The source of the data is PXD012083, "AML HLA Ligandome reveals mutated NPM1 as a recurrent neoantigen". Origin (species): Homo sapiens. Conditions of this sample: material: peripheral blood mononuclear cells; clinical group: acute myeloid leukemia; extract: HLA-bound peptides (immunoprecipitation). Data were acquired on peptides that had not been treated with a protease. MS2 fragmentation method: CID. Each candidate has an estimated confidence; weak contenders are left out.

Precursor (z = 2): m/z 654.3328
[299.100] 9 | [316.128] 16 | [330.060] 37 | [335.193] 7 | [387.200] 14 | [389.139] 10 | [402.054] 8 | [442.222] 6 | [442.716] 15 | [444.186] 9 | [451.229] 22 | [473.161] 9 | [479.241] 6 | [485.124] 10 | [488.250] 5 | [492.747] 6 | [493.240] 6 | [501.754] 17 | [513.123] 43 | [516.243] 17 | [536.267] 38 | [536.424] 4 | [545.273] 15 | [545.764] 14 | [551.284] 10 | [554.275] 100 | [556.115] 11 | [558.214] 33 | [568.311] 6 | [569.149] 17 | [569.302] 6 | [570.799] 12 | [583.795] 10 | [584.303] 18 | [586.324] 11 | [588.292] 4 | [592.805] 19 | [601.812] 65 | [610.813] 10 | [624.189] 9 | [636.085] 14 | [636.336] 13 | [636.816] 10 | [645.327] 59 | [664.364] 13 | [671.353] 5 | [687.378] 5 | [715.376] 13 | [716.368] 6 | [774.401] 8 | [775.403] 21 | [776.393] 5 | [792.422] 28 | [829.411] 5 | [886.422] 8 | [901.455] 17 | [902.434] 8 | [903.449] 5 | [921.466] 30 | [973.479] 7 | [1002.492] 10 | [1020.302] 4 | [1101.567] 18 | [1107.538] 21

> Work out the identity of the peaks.
554.28  y10²⁺
601.81  b11²⁺
645.33  precursor-H2O²⁺
536.27  y6
921.47  y9
792.42  y8
775.40  y8-NH3
1107.54  y10
592.81  b11-H2O²⁺
1101.57  b10
516.24  b4
316.13  WE internal
545.27  y10-H2O²⁺
387.20  b3
545.76  y10-NH3²⁺
664.36  y7
610.81  y11²⁺
551.28  b10²⁺
444.19  WEQ internal
774.40  y8-H2O
973.48  b9
335.19  y3
479.24  y5
829.41  b7
488.25  a4
903.45  y9-H2O

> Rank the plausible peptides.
{"SLWEQKGGSKTS": "99%"}